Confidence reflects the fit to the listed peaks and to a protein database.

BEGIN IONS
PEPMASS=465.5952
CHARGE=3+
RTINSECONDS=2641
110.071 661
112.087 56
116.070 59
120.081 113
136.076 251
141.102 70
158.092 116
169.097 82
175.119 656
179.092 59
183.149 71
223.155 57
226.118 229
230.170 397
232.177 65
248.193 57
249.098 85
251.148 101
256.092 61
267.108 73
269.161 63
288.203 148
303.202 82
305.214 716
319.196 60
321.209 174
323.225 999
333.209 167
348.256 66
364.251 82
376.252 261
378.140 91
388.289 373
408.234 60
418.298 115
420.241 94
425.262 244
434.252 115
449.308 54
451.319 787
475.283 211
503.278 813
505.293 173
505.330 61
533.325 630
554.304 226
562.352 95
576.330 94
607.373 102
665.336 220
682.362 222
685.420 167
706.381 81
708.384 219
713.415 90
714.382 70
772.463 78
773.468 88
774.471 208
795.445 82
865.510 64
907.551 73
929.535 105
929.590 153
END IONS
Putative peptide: [+304.2071]-Q[-17.0265]SPLQEHLR (moderate, 75%) / none of these (very weak, 25%)
Measured neutral mass: 1393.764 Da
Assigned peaks: y1 at 175.119, y2 at 288.203, y3 at 425.262, y4 at 554.304, y5 at 682.362, y6 at 795.445, b2 at 503.278, b4 at 713.415, y1-NH3 at 158.092, y3-NH3 at 408.234, y5-NH3 at 665.336, a2 at 475.283, a4 at 685.420, imm. H at 110.071, imm. R-NH3 at 112.087, tag ion at 305.214

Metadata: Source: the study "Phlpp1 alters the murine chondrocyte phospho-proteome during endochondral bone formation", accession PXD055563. Sample: Mus musculus. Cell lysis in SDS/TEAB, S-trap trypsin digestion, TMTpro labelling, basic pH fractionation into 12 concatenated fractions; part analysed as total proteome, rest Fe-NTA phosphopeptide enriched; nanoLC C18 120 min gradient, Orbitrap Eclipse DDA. The sample: material: chondrocytes; extract: total protein (unenriched); fraction: 01. Peptides were produced with trypsin as the protease.